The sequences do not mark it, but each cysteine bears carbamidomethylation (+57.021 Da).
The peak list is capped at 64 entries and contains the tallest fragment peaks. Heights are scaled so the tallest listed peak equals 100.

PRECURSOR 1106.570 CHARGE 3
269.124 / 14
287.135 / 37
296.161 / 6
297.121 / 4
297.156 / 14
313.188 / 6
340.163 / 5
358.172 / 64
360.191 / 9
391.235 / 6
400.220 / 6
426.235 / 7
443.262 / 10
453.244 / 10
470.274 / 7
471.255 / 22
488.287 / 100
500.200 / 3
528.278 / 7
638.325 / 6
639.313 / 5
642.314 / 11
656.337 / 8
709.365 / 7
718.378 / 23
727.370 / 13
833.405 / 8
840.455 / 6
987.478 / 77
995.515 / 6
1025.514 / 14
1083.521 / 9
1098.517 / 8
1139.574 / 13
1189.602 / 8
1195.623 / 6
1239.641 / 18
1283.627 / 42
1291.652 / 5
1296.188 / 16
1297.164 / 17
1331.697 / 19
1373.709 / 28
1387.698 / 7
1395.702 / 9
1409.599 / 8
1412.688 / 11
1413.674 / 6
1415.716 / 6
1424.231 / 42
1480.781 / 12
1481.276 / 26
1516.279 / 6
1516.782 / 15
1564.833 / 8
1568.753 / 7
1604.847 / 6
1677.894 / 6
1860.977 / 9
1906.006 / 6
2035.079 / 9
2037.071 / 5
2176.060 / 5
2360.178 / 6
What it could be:
1. ASQALGQALTVLDRPVEGVEPAQPGDTEPPFK (prob. 0.99)
PTMs: none | Monoisotopic mass: 3316.6939 Da | Explained intensity: 82% | From protein: Uncharacterized protein (MXAN_3767, Q1D5X4) | Measured neutral mass: 3316.688 Da | Order not fixed by the main ion series: A1-Q3, T10-V11, L12-D13, R14-E17, G18-V19, P21-Q23, P24-G25, T27-E28, P30-K32
What each peak is:
269.124 / 14 <b3-H2O>
287.135 / 37 <b3>
296.161 / 6 <n/a>
297.121 / 4 <n/a>
297.156 / 14 <int PAQ>
313.188 / 6 <int QAL>
340.163 / 5 <b4-H2O>
358.172 / 64 <b4>
360.191 / 9 <n/a>
391.235 / 6 <y3>
400.220 / 6 <int SQAL>
426.235 / 7 <n/a>
443.262 / 10 <a5>
453.244 / 10 <b5-H2O>
470.274 / 7 <y4-H2O>
471.255 / 22 <b5>
488.287 / 100 <y4>
500.200 / 3 <int PGDTE>
528.278 / 7 <b6>
638.325 / 6 <b7-H2O>
639.313 / 5 <b7-NH3>
642.314 / 11 <y12²⁺>
656.337 / 8 <b7>
709.365 / 7 <b8-H2O>
718.378 / 23 <y6>
727.370 / 13 <b8>
833.405 / 8 <y7>
840.455 / 6 <b9>
987.478 / 77 <y9>
995.515 / 6 <n/a>
1025.514 / 14 <y19²⁺>
1083.521 / 9 <n/a>
1098.517 / 8 <y10-NH3>
1139.574 / 13 <y21²⁺>
1189.602 / 8 <n/a>
1195.623 / 6 <n/a>
1239.641 / 18 <y23²⁺>
1283.627 / 42 <y12>
1291.652 / 5 <b26-H2O²⁺>
1296.188 / 16 <y24²⁺>
1297.164 / 17 <n/a>
1331.697 / 19 <y25²⁺>
1373.709 / 28 <n/a>
1387.698 / 7 <n/a>
1395.702 / 9 <y26²⁺>
1409.599 / 8 <n/a>
1412.688 / 11 <y13>
1413.674 / 6 <n/a>
1415.716 / 6 <b28²⁺>
1424.231 / 42 <y27²⁺>
1480.781 / 12 <y28²⁺>
1481.276 / 26 <y28²⁺ iso1>
1516.279 / 6 <y29²⁺>
1516.782 / 15 <y29²⁺ iso1>
1564.833 / 8 <n/a>
1568.753 / 7 <y15>
1604.847 / 6 <n/a>
1677.894 / 6 <n/a>
1860.977 / 9 <n/a>
1906.006 / 6 <n/a>
2035.079 / 9 <b20>
2037.071 / 5 <n/a>
2176.060 / 5 <n/a>
2360.178 / 6 <y22-NH3>

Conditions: Sample origin: Myxococcus xanthus DK 1622. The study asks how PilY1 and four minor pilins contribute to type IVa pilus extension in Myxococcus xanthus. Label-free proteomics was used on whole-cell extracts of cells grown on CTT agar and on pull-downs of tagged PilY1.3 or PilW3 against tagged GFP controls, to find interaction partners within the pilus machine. Digestion: trypsin. Mass spectrometer used: Q Exactive.